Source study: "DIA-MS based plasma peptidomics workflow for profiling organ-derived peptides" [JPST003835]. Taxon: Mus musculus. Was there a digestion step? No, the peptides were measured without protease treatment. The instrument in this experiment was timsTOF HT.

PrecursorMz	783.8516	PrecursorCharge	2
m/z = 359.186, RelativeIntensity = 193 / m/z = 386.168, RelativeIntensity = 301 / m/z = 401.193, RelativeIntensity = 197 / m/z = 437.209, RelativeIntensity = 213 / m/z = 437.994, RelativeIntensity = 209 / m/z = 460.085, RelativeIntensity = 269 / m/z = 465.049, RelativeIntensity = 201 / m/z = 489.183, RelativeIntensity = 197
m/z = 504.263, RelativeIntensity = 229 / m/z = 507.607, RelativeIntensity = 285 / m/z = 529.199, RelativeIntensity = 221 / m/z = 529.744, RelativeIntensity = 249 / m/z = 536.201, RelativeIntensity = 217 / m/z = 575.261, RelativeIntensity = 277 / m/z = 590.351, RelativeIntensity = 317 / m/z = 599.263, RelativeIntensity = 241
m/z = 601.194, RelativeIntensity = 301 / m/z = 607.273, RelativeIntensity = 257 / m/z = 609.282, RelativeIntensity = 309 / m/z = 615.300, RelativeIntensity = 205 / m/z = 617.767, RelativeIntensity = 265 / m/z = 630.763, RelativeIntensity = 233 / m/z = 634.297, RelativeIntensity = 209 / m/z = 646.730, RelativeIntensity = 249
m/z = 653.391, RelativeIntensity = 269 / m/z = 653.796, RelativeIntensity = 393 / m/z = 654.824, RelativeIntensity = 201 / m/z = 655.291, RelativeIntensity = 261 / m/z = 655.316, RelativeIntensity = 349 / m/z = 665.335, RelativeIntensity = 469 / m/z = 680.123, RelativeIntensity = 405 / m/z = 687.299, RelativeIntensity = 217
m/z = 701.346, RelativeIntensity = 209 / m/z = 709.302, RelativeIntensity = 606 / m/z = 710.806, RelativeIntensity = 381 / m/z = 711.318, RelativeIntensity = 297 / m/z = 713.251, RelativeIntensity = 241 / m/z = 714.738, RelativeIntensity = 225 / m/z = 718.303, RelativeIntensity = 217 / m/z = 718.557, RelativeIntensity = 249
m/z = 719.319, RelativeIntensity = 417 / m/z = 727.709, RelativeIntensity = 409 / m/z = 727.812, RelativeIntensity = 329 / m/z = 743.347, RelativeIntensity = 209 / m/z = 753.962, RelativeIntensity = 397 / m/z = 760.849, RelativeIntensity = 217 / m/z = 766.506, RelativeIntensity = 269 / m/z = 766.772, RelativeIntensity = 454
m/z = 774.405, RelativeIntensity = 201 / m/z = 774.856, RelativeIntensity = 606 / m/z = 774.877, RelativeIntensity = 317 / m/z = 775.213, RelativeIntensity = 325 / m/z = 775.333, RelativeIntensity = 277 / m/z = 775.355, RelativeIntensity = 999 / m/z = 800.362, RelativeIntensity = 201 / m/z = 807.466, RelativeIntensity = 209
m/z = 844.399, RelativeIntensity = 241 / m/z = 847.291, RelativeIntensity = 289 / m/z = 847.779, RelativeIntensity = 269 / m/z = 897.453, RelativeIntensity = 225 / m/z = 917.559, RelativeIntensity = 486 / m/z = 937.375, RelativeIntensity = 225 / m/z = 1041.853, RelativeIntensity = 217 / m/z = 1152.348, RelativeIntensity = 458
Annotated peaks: 504.263 y4; 654.824 y11^2; 719.319 y12^2; 489.183 b4; 653.796 b11^2; 718.303 b12^2; 615.300 y5-H2O; 710.806 y12-NH3^2; 599.263 b5-H2O; 709.302 b12-H2O^2; 774.856 parent-H2O^2; 775.333 parent-NH3^2
Proposed peptides:
#1 EETEKESTEKDEL (confident, 98%)
Elemental formula: C63H103N15O31; Matched intensity: 21%; Neutral mass: 1565.689 Da